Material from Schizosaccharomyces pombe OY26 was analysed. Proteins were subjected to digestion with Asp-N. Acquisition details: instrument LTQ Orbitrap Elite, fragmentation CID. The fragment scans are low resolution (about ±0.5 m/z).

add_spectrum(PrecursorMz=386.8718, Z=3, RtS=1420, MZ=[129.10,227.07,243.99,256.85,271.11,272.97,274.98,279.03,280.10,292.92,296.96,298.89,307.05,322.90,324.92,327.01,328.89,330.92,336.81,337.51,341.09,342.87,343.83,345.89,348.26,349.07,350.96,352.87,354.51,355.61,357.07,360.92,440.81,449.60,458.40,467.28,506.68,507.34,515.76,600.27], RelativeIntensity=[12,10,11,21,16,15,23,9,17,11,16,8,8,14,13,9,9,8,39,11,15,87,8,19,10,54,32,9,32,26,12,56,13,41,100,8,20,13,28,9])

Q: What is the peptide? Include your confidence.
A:
1. DQAREFHKK - near certain

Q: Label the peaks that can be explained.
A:
227.07	b2-17 or b4-18^2+
243.99	b2
280.10	y4^2+
458.40	y7^2+
506.68	b8^2+
600.27	b5